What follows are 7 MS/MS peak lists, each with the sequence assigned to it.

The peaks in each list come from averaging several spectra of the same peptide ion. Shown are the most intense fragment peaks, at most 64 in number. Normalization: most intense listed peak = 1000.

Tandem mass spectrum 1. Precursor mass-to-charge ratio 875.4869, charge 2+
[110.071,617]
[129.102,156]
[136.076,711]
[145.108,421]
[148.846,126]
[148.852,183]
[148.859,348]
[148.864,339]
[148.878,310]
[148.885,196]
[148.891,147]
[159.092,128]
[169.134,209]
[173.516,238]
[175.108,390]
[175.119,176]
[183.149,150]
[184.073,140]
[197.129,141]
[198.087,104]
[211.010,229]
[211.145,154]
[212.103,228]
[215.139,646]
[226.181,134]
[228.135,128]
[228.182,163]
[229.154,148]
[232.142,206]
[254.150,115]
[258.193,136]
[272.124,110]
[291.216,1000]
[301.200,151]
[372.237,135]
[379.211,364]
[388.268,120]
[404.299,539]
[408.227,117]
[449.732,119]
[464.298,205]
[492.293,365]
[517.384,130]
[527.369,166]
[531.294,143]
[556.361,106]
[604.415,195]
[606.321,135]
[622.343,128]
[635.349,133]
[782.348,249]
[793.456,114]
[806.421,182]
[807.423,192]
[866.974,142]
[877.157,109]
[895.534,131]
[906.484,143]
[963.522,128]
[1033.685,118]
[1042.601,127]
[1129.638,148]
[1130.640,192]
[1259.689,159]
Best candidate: [iTRAQ4plex]-SFLESFYQSLIK[iTRAQ4plex] [very strong, 99%]
Peaks accounted for:
[110.071,617] (?)
[129.102,156] (?)
[136.076,711] (Y immonium)
[145.108,421] (intact tag)
[148.846,126] (?)
[148.852,183] (?)
[148.859,348] (?)
[148.864,339] (?)
[148.878,310] (?)
[148.885,196] (?)
[148.891,147] (?)
[159.092,128] (?)
[169.134,209] (?)
[173.516,238] (?)
[175.108,390] (?)
[175.119,176] (?)
[183.149,150] (?)
[184.073,140] (?)
[197.129,141] (?)
[198.087,104] (?)
[211.010,229] (?)
[211.145,154] (?)
[212.103,228] (?)
[215.139,646] (?)
[226.181,134] (?)
[228.135,128] (?)
[228.182,163] (?)
[229.154,148] (?)
[232.142,206] (b1)
[254.150,115] (?)
[258.193,136] (?)
[272.124,110] (?)
[291.216,1000] (y1)
[301.200,151] (?)
[372.237,135] (?)
[379.211,364] (b2)
[388.268,120] (?)
[404.299,539] (y2)
[408.227,117] (?)
[449.732,119] (?)
[464.298,205] (a3)
[492.293,365] (b3)
[517.384,130] (y3)
[527.369,166] (?)
[531.294,143] (?)
[556.361,106] (?)
[604.415,195] (y4)
[606.321,135] (?)
[622.343,128] (?)
[635.349,133] (?)
[782.348,249] (?)
[793.456,114] (?)
[806.421,182] (?)
[807.423,192] (?)
[866.974,142] (parent-NH3 2+)
[877.157,109] (?)
[895.534,131] (y6)
[906.484,143] (?)
[963.522,128] (?)
[1033.685,118] (?)
[1042.601,127] (y7)
[1129.638,148] (y8)
[1130.640,192] (y8 isotope)
[1259.689,159] (?)

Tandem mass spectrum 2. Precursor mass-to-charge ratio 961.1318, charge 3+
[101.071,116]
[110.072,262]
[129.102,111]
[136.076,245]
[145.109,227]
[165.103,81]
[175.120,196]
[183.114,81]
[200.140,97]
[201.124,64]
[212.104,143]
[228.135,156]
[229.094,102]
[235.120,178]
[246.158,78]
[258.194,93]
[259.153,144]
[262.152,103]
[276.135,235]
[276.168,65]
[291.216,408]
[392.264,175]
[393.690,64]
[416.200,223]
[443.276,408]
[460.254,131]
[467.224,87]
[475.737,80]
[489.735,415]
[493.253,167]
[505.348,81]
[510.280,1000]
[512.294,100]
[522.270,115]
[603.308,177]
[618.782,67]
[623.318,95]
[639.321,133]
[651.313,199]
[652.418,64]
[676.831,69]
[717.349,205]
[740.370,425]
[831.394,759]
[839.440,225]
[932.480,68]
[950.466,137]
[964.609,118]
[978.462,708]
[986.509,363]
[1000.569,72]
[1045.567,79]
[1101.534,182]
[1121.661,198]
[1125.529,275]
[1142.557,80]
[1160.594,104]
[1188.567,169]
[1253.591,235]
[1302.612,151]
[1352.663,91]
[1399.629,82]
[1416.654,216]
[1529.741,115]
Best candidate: [iTRAQ4plex]-NLAC[Carbamidomethyl]NNFFQVLNNSDFVTEPHTR [very strong, 99%]
Peaks accounted for:
[101.071,116] (Q immonium)
[110.072,262] (H immonium)
[129.102,111] (?)
[136.076,245] (?)
[145.109,227] (intact tag)
[165.103,81] (?)
[175.120,196] (y1)
[183.114,81] (internal VT-H2O)
[200.140,97] (internal QV-CO)
[201.124,64] (internal VT)
[212.104,143] (?)
[228.135,156] (internal QV)
[229.094,102] (internal NN)
[235.120,178] (internal PH)
[246.158,78] (?)
[258.194,93] (?)
[259.153,144] (b1)
[262.152,103] (?)
[276.135,235] (internal FQ)
[276.168,65] (y2)
[291.216,408] (?)
[392.264,175] (?)
[393.690,64] (?)
[416.200,223] (?)
[443.276,408] (b3)
[460.254,131] (?)
[467.224,87] (?)
[475.737,80] (?)
[489.735,415] (?)
[493.253,167] (y4-NH3)
[505.348,81] (?)
[510.280,1000] (y4)
[512.294,100] (?)
[522.270,115] (internal FFQV)
[603.308,177] (b4)
[618.782,67] (?)
[623.318,95] (?)
[639.321,133] (y5)
[651.313,199] (?)
[652.418,64] (?)
[676.831,69] (?)
[717.349,205] (b5)
[740.370,425] (y6)
[831.394,759] (b6)
[839.440,225] (y7)
[932.480,68] (?)
[950.466,137] (a7)
[964.609,118] (?)
[978.462,708] (b7)
[986.509,363] (y8)
[1000.569,72] (?)
[1045.567,79] (?)
[1101.534,182] (y9)
[1121.661,198] (?)
[1125.529,275] (b8)
[1142.557,80] (?)
[1160.594,104] (?)
[1188.567,169] (y10)
[1253.591,235] (b9)
[1302.612,151] (y11)
[1352.663,91] (b10)
[1399.629,82] (y12-NH3)
[1416.654,216] (y12)
[1529.741,115] (y13)

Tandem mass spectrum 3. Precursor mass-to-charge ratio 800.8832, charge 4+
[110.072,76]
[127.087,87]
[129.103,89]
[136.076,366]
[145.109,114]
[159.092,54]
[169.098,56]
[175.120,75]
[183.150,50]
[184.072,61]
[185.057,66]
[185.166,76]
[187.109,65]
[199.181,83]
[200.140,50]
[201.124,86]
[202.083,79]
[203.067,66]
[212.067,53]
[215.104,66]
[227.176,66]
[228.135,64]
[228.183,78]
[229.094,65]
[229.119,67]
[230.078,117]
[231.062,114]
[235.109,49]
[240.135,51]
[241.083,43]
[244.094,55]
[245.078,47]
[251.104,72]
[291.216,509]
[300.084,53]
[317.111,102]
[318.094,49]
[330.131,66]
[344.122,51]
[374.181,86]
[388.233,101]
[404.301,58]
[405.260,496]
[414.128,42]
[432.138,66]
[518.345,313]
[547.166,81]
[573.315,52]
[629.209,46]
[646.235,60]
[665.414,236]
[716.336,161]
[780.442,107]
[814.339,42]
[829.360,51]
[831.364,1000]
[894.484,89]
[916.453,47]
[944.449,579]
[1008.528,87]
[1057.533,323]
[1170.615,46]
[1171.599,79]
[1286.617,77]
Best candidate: [iTRAQ4plex]-NDNIDDILIVDDSNDVDYNNDFLNK[iTRAQ4plex] [very strong, 99%]
Peaks accounted for:
[110.072,76] (?)
[127.087,87] (?)
[129.103,89] (?)
[136.076,366] (Y immonium)
[145.109,114] (intact tag)
[159.092,54] (?)
[169.098,56] (?)
[175.120,75] (?)
[183.150,50] (?)
[184.072,61] (internal SN-H2O)
[185.057,66] (internal DS-H2O)
[185.166,76] (?)
[187.109,65] (internal VD-CO)
[199.181,83] (internal IL-CO)
[200.140,50] (internal NI-CO)
[201.124,86] (internal ID-CO)
[202.083,79] (internal SN)
[203.067,66] (internal DS)
[212.067,53] (?)
[215.104,66] (internal VD)
[227.176,66] (internal IL)
[228.135,64] (internal NI)
[228.183,78] (?)
[229.094,65] (internal NN)
[229.119,67] (internal ID)
[230.078,117] (internal DN)
[231.062,114] (internal DD)
[235.109,49] (?)
[240.135,51] (?)
[241.083,43] (?)
[244.094,55] (?)
[245.078,47] (?)
[251.104,72] (?)
[291.216,509] (y1)
[300.084,53] (internal DDS-H2O)
[317.111,102] (internal DSN)
[318.094,49] (internal DDS)
[330.131,66] (internal VDD)
[344.122,51] (internal NND)
[374.181,86] (b2)
[388.233,101] (y2-NH3)
[404.301,58] (?)
[405.260,496] (y2)
[414.128,42] (?)
[432.138,66] (internal DDSN)
[518.345,313] (y3)
[547.166,81] (?)
[573.315,52] (?)
[629.209,46] (?)
[646.235,60] (?)
[665.414,236] (y4)
[716.336,161] (b5)
[780.442,107] (y5)
[814.339,42] (b6-NH3)
[829.360,51] (?)
[831.364,1000] (b6)
[894.484,89] (y6)
[916.453,47] (a7)
[944.449,579] (b7)
[1008.528,87] (y7)
[1057.533,323] (b8)
[1170.615,46] (b9)
[1171.599,79] (y8)
[1286.617,77] (y9)

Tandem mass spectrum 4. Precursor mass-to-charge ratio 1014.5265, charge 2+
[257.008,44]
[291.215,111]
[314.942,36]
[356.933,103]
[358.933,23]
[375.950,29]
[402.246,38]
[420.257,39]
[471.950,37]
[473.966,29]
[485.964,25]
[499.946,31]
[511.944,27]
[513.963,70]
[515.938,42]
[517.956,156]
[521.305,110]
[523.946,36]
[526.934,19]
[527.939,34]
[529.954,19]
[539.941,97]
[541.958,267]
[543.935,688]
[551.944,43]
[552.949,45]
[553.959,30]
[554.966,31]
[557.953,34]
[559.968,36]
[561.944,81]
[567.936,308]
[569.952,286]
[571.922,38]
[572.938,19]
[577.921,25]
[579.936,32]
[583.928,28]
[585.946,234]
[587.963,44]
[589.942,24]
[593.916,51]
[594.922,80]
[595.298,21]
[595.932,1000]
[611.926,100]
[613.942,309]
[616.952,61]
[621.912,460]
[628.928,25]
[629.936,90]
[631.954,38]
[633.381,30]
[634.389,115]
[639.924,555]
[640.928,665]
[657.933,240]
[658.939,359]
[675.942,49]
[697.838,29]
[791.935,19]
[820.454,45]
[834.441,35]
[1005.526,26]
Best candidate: [iTRAQ4plex]-TDK[iTRAQ4plex]NSASTDADITEK[iTRAQ4plex] [strong, 90%]
Peaks accounted for:
[257.008,44] (?)
[291.215,111] (y1)
[314.942,36] (?)
[356.933,103] (?)
[358.933,23] (?)
[375.950,29] (?)
[402.246,38] (y2-H2O)
[420.257,39] (y2)
[471.950,37] (?)
[473.966,29] (?)
[485.964,25] (?)
[499.946,31] (?)
[511.944,27] (?)
[513.963,70] (?)
[515.938,42] (?)
[517.956,156] (?)
[521.305,110] (y3)
[523.946,36] (?)
[526.934,19] (?)
[527.939,34] (?)
[529.954,19] (?)
[539.941,97] (?)
[541.958,267] (?)
[543.935,688] (?)
[551.944,43] (?)
[552.949,45] (?)
[553.959,30] (?)
[554.966,31] (?)
[557.953,34] (?)
[559.968,36] (?)
[561.944,81] (?)
[567.936,308] (?)
[569.952,286] (?)
[571.922,38] (?)
[572.938,19] (?)
[577.921,25] (?)
[579.936,32] (?)
[583.928,28] (?)
[585.946,234] (?)
[587.963,44] (?)
[589.942,24] (?)
[593.916,51] (?)
[594.922,80] (?)
[595.298,21] (?)
[595.932,1000] (?)
[611.926,100] (?)
[613.942,309] (?)
[616.952,61] (?)
[621.912,460] (?)
[628.928,25] (?)
[629.936,90] (?)
[631.954,38] (?)
[633.381,30] (b3)
[634.389,115] (y4)
[639.924,555] (?)
[640.928,665] (?)
[657.933,240] (?)
[658.939,359] (?)
[675.942,49] (?)
[697.838,29] (b11 2+)
[791.935,19] (?)
[820.454,45] (y6)
[834.441,35] (?)
[1005.526,26] (parent-H2O 2+)

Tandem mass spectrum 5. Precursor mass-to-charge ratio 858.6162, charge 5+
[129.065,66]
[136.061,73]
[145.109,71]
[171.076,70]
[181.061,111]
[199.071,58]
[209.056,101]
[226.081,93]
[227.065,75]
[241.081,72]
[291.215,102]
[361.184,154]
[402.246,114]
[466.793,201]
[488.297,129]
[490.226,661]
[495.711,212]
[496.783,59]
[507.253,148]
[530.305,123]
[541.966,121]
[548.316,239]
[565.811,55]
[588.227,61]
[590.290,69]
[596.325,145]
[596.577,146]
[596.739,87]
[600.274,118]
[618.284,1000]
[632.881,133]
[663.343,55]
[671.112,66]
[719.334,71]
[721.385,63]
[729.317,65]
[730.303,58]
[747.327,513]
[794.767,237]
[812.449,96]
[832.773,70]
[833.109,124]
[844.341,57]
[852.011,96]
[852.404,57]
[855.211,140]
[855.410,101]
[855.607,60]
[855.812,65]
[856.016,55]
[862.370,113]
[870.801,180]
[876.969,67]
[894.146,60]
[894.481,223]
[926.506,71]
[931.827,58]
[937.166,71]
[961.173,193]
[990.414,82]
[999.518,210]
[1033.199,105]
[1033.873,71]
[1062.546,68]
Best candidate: [iTRAQ4plex]-SEEQENEDSTDAEAIDK[iTRAQ4plex]EEVETEEK[iTRAQ4plex]GK[iTRAQ4plex]DEQK[iTRAQ4plex] [very strong, 99%]
Peaks accounted for:
[129.065,66] (?)
[136.061,73] (?)
[145.109,71] (intact tag)
[171.076,70] (?)
[181.061,111] (?)
[199.071,58] (?)
[209.056,101] (?)
[226.081,93] (?)
[227.065,75] (?)
[241.081,72] (?)
[291.215,102] (y1)
[361.184,154] (b2)
[402.246,114] (y2-NH3)
[466.793,201] (?)
[488.297,129] (?)
[490.226,661] (b3)
[495.711,212] (?)
[496.783,59] (y6 2+)
[507.253,148] (?)
[530.305,123] (y3-H2O)
[541.966,121] (y10 3+)
[548.316,239] (y3)
[565.811,55] (?)
[588.227,61] (?)
[590.290,69] (a4)
[596.325,145] (?)
[596.577,146] (?)
[596.739,87] (?)
[600.274,118] (b4-H2O)
[618.284,1000] (b4)
[632.881,133] (y7 2+)
[663.343,55] (y4)
[671.112,66] (?)
[719.334,71] (a5)
[721.385,63] (?)
[729.317,65] (b5-H2O)
[730.303,58] (b5-NH3)
[747.327,513] (b5)
[794.767,237] (y15 3+)
[812.449,96] (y10 2+)
[832.773,70] (?)
[833.109,124] (y16 3+)
[844.341,57] (b6-NH3)
[852.011,96] (?)
[852.404,57] (?)
[855.211,140] (parent-NH3 5+)
[855.410,101] (parent-NH3 5+ isotope)
[855.607,60] (parent-NH3 5+ 2nd isotope)
[855.812,65] (parent-NH3 5+ 3rd isotope)
[856.016,55] (?)
[862.370,113] (?)
[870.801,180] (y17 3+)
[876.969,67] (y11 2+)
[894.146,60] (?)
[894.481,223] (y18 3+)
[926.506,71] (y12 2+)
[931.827,58] (?)
[937.166,71] (?)
[961.173,193] (y20 3+)
[990.414,82] (b7)
[999.518,210] (y21 3+)
[1033.199,105] (y22 3+)
[1033.873,71] (?)
[1062.546,68] (?)

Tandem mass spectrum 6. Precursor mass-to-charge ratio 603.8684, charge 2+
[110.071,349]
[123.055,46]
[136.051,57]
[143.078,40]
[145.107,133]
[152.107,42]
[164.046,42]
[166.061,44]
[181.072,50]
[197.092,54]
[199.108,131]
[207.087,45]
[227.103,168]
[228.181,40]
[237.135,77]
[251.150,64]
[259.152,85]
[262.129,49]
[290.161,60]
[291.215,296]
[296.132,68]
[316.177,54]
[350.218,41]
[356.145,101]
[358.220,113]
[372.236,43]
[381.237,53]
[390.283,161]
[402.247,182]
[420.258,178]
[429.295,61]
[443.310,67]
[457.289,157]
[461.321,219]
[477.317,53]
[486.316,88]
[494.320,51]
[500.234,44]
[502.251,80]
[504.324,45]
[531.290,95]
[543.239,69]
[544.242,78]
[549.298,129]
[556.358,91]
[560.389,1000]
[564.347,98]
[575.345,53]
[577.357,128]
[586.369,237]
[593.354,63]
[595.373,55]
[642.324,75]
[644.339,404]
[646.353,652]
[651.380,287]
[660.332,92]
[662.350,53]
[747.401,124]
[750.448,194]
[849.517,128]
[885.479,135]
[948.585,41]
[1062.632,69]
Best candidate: [iTRAQ4plex]-NVVVSSSVK[iTRAQ4plex] [very strong, 99%]
Peaks accounted for:
[110.071,349] (?)
[123.055,46] (?)
[136.051,57] (?)
[143.078,40] (?)
[145.107,133] (intact tag)
[152.107,42] (?)
[164.046,42] (?)
[166.061,44] (?)
[181.072,50] (?)
[197.092,54] (?)
[199.108,131] (?)
[207.087,45] (?)
[227.103,168] (?)
[228.181,40] (?)
[237.135,77] (?)
[251.150,64] (?)
[259.152,85] (b1)
[262.129,49] (?)
[290.161,60] (?)
[291.215,296] (y1)
[296.132,68] (?)
[316.177,54] (?)
[350.218,41] (?)
[356.145,101] (?)
[358.220,113] (b2)
[372.236,43] (?)
[381.237,53] (?)
[390.283,161] (y2)
[402.247,182] (?)
[420.258,178] (?)
[429.295,61] (a3)
[443.310,67] (?)
[457.289,157] (b3)
[461.321,219] (?)
[477.317,53] (y3)
[486.316,88] (?)
[494.320,51] (?)
[500.234,44] (?)
[502.251,80] (?)
[504.324,45] (?)
[531.290,95] (?)
[543.239,69] (?)
[544.242,78] (?)
[549.298,129] (?)
[556.358,91] (b4)
[560.389,1000] (?)
[564.347,98] (y4)
[575.345,53] (?)
[577.357,128] (?)
[586.369,237] (?)
[593.354,63] (?)
[595.373,55] (?)
[642.324,75] (?)
[644.339,404] (?)
[646.353,652] (?)
[651.380,287] (y5)
[660.332,92] (?)
[662.350,53] (?)
[747.401,124] (?)
[750.448,194] (y6)
[849.517,128] (y7)
[885.479,135] (?)
[948.585,41] (y8)
[1062.632,69] (?)

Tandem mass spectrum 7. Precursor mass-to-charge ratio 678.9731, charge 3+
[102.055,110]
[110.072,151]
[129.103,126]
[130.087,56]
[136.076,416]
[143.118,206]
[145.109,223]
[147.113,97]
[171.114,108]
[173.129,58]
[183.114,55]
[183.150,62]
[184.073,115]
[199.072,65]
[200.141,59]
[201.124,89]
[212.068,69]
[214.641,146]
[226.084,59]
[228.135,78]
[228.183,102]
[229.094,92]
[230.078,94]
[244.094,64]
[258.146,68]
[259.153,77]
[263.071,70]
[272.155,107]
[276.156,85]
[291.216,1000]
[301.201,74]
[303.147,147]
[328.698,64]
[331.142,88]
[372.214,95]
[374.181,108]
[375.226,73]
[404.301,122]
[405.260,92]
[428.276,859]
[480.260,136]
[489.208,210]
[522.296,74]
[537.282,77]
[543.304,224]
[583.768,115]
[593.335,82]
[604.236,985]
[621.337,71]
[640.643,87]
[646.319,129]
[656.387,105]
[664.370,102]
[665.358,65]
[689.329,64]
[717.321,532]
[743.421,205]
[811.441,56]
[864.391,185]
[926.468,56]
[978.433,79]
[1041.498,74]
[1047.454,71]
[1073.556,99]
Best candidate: [iTRAQ4plex]-NDDDIFNS[Phospho]FSIDHK[iTRAQ4plex] [very strong, 98%]
Peaks accounted for:
[102.055,110] (?)
[110.072,151] (H immonium)
[129.103,126] (?)
[130.087,56] (?)
[136.076,416] (?)
[143.118,206] (?)
[145.109,223] (intact tag)
[147.113,97] (?)
[171.114,108] (?)
[173.129,58] (internal SI-CO)
[183.114,55] (internal SI-H2O)
[183.150,62] (?)
[184.073,115] (?)
[199.072,65] (?)
[200.141,59] (?)
[201.124,89] (internal SI)
[212.068,69] (?)
[214.641,146] (y2 2+)
[226.084,59] (?)
[228.135,78] (?)
[228.183,102] (?)
[229.094,92] (?)
[230.078,94] (?)
[244.094,64] (?)
[258.146,68] (?)
[259.153,77] (b1)
[263.071,70] (?)
[272.155,107] (y3 2+)
[276.156,85] (?)
[291.216,1000] (y1)
[301.201,74] (?)
[303.147,147] (?)
[328.698,64] (y4 2+)
[331.142,88] (?)
[372.214,95] (y5 2+)
[374.181,108] (b2)
[375.226,73] (?)
[404.301,122] (?)
[405.260,92] (?)
[428.276,859] (y2)
[480.260,136] (y7-H3PO4 2+)
[489.208,210] (b3)
[522.296,74] (?)
[537.282,77] (y8-H3PO4 2+)
[543.304,224] (y3)
[583.768,115] (?)
[593.335,82] (?)
[604.236,985] (b4)
[621.337,71] (?)
[640.643,87] (?)
[646.319,129] (parent-H3PO4 3+)
[656.387,105] (y4)
[664.370,102] (?)
[665.358,65] (?)
[689.329,64] (a5)
[717.321,532] (b5)
[743.421,205] (y5)
[811.441,56] (?)
[864.391,185] (b6)
[926.468,56] (?)
[978.433,79] (b7)
[1041.498,74] (?)
[1047.454,71] (b8-H3PO4)
[1073.556,99] (y8-H3PO4)

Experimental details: This sample is of Plasmodium falciparum origin. Fragmentation was carried out by HCD.